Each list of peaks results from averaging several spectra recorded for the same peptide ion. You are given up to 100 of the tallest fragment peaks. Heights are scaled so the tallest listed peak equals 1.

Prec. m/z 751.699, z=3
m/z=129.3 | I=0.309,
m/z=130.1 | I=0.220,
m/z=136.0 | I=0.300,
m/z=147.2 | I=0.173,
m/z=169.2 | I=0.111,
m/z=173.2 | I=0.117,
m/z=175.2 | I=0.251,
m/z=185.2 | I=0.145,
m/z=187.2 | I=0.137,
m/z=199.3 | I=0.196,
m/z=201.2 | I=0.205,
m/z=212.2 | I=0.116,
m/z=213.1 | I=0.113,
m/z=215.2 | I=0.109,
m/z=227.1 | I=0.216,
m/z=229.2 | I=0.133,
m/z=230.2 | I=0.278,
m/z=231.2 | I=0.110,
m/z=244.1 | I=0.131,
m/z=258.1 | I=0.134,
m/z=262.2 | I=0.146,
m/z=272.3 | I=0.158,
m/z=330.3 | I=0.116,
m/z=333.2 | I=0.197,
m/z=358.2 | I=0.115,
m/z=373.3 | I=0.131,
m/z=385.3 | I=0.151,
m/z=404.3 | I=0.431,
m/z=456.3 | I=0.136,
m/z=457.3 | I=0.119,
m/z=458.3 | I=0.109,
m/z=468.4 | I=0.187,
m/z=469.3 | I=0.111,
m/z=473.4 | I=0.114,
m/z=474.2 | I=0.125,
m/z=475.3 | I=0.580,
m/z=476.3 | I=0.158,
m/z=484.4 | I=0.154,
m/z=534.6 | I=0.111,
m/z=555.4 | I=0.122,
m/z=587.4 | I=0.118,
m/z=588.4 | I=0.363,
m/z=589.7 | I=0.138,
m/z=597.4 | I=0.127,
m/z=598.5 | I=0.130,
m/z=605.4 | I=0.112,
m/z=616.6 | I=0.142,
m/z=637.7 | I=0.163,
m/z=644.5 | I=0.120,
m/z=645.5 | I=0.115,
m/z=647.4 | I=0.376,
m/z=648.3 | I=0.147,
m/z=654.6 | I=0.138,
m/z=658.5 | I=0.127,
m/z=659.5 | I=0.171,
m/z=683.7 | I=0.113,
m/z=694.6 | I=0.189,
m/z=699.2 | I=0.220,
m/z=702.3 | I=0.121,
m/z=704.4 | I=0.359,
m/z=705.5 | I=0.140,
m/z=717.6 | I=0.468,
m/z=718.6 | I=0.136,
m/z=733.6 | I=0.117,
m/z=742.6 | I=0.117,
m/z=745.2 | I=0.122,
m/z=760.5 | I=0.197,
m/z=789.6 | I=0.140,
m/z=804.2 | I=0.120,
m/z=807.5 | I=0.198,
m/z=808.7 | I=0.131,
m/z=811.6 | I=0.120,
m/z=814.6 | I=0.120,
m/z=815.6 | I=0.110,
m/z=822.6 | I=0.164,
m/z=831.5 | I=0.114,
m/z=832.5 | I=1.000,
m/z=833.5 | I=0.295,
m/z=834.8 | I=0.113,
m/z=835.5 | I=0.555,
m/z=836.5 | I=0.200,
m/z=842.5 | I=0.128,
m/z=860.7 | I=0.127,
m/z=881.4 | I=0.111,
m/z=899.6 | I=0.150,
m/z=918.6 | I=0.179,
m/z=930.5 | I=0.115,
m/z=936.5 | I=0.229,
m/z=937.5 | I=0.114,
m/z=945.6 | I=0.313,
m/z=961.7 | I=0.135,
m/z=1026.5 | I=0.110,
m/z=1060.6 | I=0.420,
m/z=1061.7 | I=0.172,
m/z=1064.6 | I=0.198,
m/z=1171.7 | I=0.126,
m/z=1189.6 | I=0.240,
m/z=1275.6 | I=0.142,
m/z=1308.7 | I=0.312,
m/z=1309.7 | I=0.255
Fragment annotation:
175.2	y1 +R
262.2	y2 +S
333.2	y3 +A
404.3	y4 +A
475.3	y5 +A
588.4	y6 +L
717.6	y7 +E
832.5	y8 +D
945.6	y9 +I
1060.6	y10 +D
1189.6	y11 +E
659.5	y12++ +Q
804.2	y15++ +GMT
385.3	b3 +LRD
484.4	b4 +V
647.4	b5 +Y
704.4	b6 +G
835.5	b7 +M
936.5	b8 +T
1064.6	b9 +Q
597.4	b10++ +E
1308.7	b11 +D
807.5	a7
476.3	y5 isotope
648.3	b5 isotope
705.5	b6 isotope
718.6	y7 isotope
836.5	b7 isotope
937.5	b8 isotope
1061.7	y10 isotope
1309.7	b11 isotope
Proposed peptides: {"LRDVYGMTQEDIDELAAASR": "99%"}
PTMs: none; Molecular formula: C94H153N27O35S; Calculated mass: 2252.0743 Da; Bonds covered: 17 of 19; Residues the ladder does not order: L1-D3

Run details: This one is from Zea mays. Fragmentation: HCD. MS2 resolution: low (0.5 m/z tolerance).